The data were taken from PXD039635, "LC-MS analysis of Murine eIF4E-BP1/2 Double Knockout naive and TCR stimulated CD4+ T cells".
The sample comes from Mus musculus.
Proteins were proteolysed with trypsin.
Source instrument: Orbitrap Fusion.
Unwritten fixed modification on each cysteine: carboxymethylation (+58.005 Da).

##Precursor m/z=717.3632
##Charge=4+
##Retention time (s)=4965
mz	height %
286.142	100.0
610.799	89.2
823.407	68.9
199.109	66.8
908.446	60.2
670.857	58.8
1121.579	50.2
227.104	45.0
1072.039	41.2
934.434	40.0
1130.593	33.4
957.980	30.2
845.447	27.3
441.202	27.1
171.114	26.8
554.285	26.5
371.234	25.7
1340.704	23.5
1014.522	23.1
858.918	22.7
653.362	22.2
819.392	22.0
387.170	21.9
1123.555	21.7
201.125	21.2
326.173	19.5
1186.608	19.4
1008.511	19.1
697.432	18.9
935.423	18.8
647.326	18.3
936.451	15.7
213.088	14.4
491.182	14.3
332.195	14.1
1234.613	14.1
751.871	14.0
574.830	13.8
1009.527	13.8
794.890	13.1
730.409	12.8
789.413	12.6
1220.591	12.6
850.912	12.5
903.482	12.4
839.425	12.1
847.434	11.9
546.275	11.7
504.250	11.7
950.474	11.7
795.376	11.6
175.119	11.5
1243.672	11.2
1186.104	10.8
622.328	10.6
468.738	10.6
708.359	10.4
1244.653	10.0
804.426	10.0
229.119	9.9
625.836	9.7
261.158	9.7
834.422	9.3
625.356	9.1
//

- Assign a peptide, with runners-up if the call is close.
  GLDIPEVDLVVQSCPPKDVESYIHR [very strong, 99%]

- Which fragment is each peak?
  286.142 is b3, 823.407 is y21^3, 908.446 is y15^2, 670.857 is y11^2, 1121.579 is y19^2, 1072.039 is y18^2, 957.980 is y16^2, 441.202 is PEVD internal, 171.114 is b2, 554.285 is PEVDL internal, 1340.704 is y11, 1014.522 is y17^2, 858.918 is y14^2, 326.173 is DIP internal, 1186.608 is y20^2 iso1, 1234.613 is y21^2, 794.890 is y13^2, 903.482 is y7, 839.425 is b8, 175.119 is y1, 1243.672 is y10, 1186.104 is y20^2, 622.328 is y10^2

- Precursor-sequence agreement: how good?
  The deviation from the calculated m/z of 717.3627 is +0.6 ppm.

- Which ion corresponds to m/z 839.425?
  m/z 839.425 corresponds to b8, i.e. the first 8 residues (GLDIPEVD), charge 1+.

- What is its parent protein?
  Nucleolar RNA helicase 2 (Ddx21, Q9JIK5), residues 572 to 596.

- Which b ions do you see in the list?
  b2, b3 and b8.